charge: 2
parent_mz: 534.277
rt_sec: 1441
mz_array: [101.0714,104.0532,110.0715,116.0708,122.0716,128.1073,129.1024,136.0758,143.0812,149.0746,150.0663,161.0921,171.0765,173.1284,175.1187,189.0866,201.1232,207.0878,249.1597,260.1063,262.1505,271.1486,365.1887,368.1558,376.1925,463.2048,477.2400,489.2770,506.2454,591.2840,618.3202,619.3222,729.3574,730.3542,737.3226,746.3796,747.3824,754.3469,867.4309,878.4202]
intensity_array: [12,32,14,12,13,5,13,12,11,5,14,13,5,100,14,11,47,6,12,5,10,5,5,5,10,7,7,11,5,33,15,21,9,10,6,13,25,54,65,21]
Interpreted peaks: 175.1187 y1 +R | 262.1505 y2 +S | 376.1925 y3 +N | 477.2400 y4 +T | 591.2840 y5 +N | 754.3469 y6 +Y | 867.4309 y7 +I | 201.1232 b2 +TV | 737.3226 y6-NH3 | 173.1284 a2 | 136.0758 immonium Y
Putative peptide: TVIYNTNSR 99%
Intensity explained: 52%
Bonds covered: 7 of 8
Neutral mass: 1066.539 Da

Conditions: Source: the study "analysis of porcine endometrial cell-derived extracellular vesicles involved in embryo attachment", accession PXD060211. Biological source: Sus scrofa domesticus. Experimental condition: strain: primary endometrial cells; material: extracellular vesicles from cell culture medium; medium: DMEM without fetal bovine serum. Proteolysis: trypsin. These spectra were measured on Q Exactive.